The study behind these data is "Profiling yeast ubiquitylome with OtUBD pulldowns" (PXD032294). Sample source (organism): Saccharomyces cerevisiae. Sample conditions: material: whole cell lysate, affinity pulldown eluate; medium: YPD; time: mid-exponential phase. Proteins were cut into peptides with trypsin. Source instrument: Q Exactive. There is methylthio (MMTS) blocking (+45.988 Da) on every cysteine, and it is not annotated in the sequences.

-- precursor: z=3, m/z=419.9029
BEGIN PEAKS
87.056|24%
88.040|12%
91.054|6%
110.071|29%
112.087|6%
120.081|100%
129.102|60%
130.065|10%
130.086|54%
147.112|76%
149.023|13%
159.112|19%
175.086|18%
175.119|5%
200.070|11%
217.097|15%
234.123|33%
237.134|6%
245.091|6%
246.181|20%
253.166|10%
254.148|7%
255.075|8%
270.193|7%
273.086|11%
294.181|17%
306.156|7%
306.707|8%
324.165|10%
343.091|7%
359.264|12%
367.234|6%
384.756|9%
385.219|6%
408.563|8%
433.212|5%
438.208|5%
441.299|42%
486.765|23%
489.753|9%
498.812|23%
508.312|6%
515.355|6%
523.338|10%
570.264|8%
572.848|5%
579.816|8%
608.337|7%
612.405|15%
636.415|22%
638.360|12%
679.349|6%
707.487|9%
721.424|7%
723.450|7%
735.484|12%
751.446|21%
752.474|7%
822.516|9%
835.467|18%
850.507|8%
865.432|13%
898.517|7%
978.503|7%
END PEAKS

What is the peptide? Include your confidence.
VSVHNLSNIFK
Confidence: very high
Next best: none in contention

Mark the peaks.
imm. N (87.056), imm. H (110.071), imm. F (120.081), y1-H2O (129.102), y1-NH3 (130.086), y1 (147.112), a2 (159.112), y2 (294.181), internal SVH-H2O (306.156), internal SVH (324.165), internal SVHN (438.208), y8^2 (486.765), y10^2 (579.816), y5 (608.337), y6 (721.424), y7 (835.467)

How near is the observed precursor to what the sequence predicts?
The error is -0.7 ppm relative to the theoretical m/z of 419.9032.